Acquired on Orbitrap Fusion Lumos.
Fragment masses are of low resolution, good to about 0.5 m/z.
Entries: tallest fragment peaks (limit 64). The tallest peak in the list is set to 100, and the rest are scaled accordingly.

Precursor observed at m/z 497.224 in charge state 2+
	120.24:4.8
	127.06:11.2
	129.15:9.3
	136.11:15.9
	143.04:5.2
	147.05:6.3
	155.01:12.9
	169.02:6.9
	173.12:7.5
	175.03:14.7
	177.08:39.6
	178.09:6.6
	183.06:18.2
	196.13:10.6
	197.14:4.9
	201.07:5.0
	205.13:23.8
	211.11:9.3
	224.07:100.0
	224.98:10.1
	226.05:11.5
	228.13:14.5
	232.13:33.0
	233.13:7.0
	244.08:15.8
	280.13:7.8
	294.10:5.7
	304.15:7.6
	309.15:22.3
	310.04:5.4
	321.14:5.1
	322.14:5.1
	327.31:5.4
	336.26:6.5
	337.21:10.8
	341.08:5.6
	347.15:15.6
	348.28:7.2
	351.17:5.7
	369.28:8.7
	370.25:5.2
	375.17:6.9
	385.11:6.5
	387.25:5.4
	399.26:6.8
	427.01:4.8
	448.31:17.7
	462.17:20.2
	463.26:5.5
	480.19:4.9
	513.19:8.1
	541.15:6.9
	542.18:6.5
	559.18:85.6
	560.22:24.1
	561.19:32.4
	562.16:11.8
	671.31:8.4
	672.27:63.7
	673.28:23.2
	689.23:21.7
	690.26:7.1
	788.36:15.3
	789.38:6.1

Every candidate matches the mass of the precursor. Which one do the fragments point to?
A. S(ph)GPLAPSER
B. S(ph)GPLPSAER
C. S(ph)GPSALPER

B; S(ph)GPLPSAER. For the b and y ions, the match counts are 10 for A, 12 for B and 9 for C.

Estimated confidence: secure, 99%
Matched peaks:
m/z 175.03: y1
m/z 375.17: y3
m/z 462.17: y4
m/z 559.18: y5
m/z 280.13: y5²⁺
m/z 672.27: y6
m/z 541.15: y5-H2O
m/z 127.06: b2-H3PO4
m/z 224.07: b3-H3PO4
m/z 337.21: b4-H3PO4
m/z 294.10: a3
m/z 448.31: prec-H3PO4²⁺
m/z 463.26: y4+i
m/z 560.22: y5+i
m/z 673.28: y6+i